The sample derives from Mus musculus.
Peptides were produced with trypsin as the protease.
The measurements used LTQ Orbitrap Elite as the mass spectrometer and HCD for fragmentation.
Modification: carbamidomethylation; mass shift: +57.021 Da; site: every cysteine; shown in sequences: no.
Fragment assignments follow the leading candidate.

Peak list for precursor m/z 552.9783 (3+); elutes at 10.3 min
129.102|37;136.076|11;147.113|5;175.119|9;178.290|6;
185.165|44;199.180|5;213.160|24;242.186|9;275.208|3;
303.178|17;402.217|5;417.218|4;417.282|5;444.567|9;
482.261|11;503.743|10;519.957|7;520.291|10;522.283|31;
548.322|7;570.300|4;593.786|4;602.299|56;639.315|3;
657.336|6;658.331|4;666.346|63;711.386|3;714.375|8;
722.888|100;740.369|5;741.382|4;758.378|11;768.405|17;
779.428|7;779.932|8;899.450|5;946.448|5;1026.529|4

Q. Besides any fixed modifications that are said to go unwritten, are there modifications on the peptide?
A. Nope.

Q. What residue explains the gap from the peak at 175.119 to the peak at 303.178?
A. The step is 128.059; glutamine (Q) has residue mass 128.059 and matches it.

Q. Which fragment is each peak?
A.
175.119: y(1)
185.165: a(2)
213.160: b(2)
242.186: int. IK
303.178: y(2)
402.217: int. IKC
444.567: y(11)^3
482.261: y(12)^3
519.957: y(13)^3
520.291: y(13)^3+i
522.283: y(9)^2
593.786: y(10)-17^2
602.299: y(10)^2
657.336: y(11)-18^2
666.346: y(11)^2
714.375: y(12)-17^2
722.888: y(12)^2
779.428: y(13)^2
779.932: y(13)^2+i
1026.529: y(9)-17

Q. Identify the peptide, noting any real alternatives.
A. VIIKCPTSGRLEQR (near certain)